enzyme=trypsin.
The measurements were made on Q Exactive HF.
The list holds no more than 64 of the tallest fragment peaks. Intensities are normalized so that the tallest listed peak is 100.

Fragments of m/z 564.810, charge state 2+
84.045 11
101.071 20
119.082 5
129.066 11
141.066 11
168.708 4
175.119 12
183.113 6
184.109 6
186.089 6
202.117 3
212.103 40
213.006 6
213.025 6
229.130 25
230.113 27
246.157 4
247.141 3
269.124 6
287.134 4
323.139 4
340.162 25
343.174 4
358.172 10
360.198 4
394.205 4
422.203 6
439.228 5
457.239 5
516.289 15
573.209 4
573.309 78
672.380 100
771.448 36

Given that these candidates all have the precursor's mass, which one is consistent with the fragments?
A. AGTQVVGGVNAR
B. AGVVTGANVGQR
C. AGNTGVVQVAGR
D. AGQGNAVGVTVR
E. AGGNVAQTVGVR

Option A: AGTQVVGGVNAR. b and y ions matched to peaks: 11 for A, 4 for B, 2 for C, 2 for D and 3 for E.

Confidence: 99%
Labelled peaks: 84.045 is Q-NH3 immonium; 101.071 is a2; 129.066 is b2; 175.119 is y1; 186.089 is internal NA; 202.117 is a3; 212.103 is b3-H2O; 229.130 is y2-NH3; 230.113 is b3; 246.157 is y2; 269.124 is internal GTQ-H2O; 287.134 is internal GTQ; 340.162 is b4-H2O; 343.174 is y3-NH3; 358.172 is b4; 360.198 is y3; 439.228 is b5-H2O; 457.239 is b5; 516.289 is y5; 573.309 is y6; 672.380 is y7; 771.448 is y8